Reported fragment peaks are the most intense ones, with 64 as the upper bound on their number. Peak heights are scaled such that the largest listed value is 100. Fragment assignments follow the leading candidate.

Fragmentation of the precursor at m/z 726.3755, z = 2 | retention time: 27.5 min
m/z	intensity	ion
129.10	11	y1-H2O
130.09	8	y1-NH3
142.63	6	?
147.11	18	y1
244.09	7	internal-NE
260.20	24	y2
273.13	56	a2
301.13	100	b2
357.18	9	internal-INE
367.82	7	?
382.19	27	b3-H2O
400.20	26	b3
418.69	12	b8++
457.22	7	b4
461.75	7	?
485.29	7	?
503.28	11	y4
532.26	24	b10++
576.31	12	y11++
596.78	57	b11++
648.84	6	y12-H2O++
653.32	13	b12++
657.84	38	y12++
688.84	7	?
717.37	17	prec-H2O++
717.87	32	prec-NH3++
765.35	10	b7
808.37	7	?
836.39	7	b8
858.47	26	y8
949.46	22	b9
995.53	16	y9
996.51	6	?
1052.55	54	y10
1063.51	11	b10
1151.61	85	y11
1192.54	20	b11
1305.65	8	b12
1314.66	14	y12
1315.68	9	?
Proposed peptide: HYVGHGNAINELK, 99%
Precursor error: +3.3 ppm
Intensity explained: 93%
Bonds covered: 11 of 12
Taxon: Homo sapiens
Measured neutral mass: 1450.736 Da
Residues the ladder does not order: G6-N7

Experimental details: Sample species: Homo sapiens. The sample: strain: HUVEC; material: endothelial cell lysate; extract: EZH2 immunoprecipitate. The digesting enzyme was trypsin. The peptide ions were fragmented by HCD; the mass spectrometer was Orbitrap Exploris 240.